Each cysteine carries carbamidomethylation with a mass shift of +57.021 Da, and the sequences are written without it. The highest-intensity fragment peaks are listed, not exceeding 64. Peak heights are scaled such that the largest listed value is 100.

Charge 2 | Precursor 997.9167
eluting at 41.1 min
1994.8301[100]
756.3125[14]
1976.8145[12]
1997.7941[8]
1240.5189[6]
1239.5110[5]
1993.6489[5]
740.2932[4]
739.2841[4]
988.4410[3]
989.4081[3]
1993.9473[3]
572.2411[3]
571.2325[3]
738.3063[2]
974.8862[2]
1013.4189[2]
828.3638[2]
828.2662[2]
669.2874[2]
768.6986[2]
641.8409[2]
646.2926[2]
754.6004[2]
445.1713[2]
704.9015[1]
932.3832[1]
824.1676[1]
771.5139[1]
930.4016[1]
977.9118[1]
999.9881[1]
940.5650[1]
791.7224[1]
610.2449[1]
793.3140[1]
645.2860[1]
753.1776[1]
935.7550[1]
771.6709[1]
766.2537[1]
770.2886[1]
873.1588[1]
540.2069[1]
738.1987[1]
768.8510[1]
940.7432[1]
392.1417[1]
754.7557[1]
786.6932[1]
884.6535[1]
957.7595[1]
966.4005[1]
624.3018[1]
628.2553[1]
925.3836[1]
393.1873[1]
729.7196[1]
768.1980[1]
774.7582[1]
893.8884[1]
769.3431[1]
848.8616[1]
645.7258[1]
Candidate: AGPETDGQPEGGTEFEDMK [0.90]
Chemical formula: C82H123N21O35S
Mass error: -1.1 ppm
Bond coverage: 5 of 18
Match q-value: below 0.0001
Fragment matches: {"y5": 669.2874, "y9": 1013.4189, "y11": 1239.5110, "b6": 571.2325, "b7": 628.2553, "b8": 756.3125, "b7-H2O": 610.2449, "b8-H2O": 738.3063, "b8-NH3": 739.2841, "p-NH3++": 989.4081, "p": 1994.8301, "y11 M+1": 1240.5189}

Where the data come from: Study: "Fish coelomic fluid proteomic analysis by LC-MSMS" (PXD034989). The proteins were cleaved with trypsin. The spectra were recorded on timsTOF Pro.